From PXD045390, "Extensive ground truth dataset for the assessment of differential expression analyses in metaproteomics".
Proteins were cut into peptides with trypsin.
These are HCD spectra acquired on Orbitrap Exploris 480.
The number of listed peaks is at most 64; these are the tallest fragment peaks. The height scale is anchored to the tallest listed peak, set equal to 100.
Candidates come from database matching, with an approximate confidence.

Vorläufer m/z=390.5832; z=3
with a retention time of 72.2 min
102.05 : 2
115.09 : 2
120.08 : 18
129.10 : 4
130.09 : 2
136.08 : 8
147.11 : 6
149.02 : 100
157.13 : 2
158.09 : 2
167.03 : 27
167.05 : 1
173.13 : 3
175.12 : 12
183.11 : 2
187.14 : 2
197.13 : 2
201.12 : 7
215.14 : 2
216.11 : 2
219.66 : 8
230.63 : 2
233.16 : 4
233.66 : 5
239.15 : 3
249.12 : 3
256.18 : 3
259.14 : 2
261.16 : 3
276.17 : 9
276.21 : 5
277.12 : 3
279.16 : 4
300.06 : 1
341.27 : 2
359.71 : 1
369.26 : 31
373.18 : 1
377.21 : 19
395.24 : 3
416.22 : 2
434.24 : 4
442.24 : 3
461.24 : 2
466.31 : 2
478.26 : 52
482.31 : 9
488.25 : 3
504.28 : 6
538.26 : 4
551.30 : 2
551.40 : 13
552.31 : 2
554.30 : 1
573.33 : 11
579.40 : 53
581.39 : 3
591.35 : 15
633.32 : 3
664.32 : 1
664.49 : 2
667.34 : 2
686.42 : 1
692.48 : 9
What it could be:
- VRLPLLTTTR, firm
PTMs: none | Chemical formula: C52H96N16O14 | Theoretical neutral mass: 1168.7292 Da | Precursor error: -1.2 ppm | Explained intensity: 52% | Bonds covered: 8 of 9 | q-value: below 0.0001 | Protein: Glycine--tRNA ligase beta subunit (glyS, Q1MKQ6) | Position in protein: 522-531 | Taxon: Rhizobium johnstonii | Precursor neutral mass: 1168.728 Da | Stretches of unproven order: V1-R2
Marked peaks: 175.12 is y1+, 276.17 is y2+, 377.21 is y3+, 478.26 is y4+, 591.35 is y5+, 256.18 is b2+, 369.26 is b3+, 466.31 is b4+, 233.66 is b4++, 579.40 is b5+, 692.48 is b6+, 158.09 is y1-NH3+, 259.14 is y2-NH3+, 230.63 is y4-H2O++, 573.33 is y5-H2O+, 686.42 is y6-H2O+, 239.15 is b2-NH3+, 120.08 is b2-NH3++, 341.27 is a3+, 551.40 is a5+, 664.49 is a6+, 187.14 is int. LT-CO, 197.13 is int. LT-H2O, 215.14 is int. LT